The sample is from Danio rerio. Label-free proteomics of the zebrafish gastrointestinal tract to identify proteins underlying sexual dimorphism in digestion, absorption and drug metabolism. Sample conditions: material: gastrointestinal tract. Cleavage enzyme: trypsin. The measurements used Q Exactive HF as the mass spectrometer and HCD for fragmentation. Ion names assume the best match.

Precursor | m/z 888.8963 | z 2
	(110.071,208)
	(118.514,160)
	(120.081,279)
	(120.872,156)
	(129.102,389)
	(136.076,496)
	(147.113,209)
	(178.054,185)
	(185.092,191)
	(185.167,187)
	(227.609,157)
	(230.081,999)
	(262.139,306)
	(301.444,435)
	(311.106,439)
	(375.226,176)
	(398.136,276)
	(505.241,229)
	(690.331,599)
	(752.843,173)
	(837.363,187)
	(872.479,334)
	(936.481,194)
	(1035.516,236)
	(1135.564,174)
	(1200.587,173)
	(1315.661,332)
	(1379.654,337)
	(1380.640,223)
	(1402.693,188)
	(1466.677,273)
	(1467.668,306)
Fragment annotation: 147.11 -> y1+, 262.14 -> y2+, 375.23 -> y3+, 1135.56 -> y10+, 1379.65 -> y12+, 690.33 -> y12++, 1466.68 -> y13+, 311.11 -> b2+, 398.14 -> b3+, 129.10 -> y1-H2O+, 1315.66 -> y12-CH4SO+, 1402.69 -> y13-CH4SO+, 120.08 -> imm. F, 136.08 -> imm. Y
ID: YM(+15.99)SPM(+15.99)EAQDFGIIDK
P(correct): 90%
Alternatives: n/a
Mods: oxidation on M2 and oxidation on M5 | Elemental formula: C77H117N17O27S2 | Matched intensity: 49% | Backbone bonds with an ion: 6 of 14 | Protein match: ATP-dependent Clp protease proteolytic subunit (clpp, Q502B9) | Location: 200-214 | Protein's organism: Danio rerio | Order taken from the database: Y1-M2, P4-M5, E6-I12